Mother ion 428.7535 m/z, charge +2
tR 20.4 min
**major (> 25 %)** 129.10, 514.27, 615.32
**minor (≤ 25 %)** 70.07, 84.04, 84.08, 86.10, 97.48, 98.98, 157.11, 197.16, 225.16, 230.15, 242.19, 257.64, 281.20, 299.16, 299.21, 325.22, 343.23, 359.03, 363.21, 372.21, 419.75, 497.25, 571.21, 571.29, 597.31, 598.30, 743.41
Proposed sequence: LKTPQNR [0.95]
Mods: none; Molecular formula: C36H65N13O11; Calculated mass: 855.4926 Da; Protein match: Pleiotropic ABC efflux transporter of multiple drugs (PDR5, P33302); Protein positions: 264-270; Protein's organism: Saccharomyces cerevisiae; Observed mass: 855.492 Da; Order not shown by the fragments: P4-R7
Annotation: 70.07 immonium P | 84.04 immonium Q-NH3 | 84.08 immonium K-NH3 | 86.10 immonium L/I | 225.16 b2-NH3 | 230.15 int KT | 242.19 b2 | 257.64 y4 2+ | 299.16 y5-H2O 2+ | 325.22 b3-H2O | 343.23 b3 | 363.21 y6-H2O 2+ | 372.21 y6 2+ | 419.75 precursor-H2O 2+ | 497.25 y4-NH3 | 514.27 y4 | 597.31 y5-H2O | 615.32 y5 | 743.41 y6

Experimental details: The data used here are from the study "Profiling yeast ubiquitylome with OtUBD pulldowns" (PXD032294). Source species: Saccharomyces cerevisiae. Conditions of this sample: material: whole cell lysate, affinity pulldown eluate; medium: YPD; time: mid-exponential phase. Peptides were generated by digestion with trypsin. Run on Q Exactive.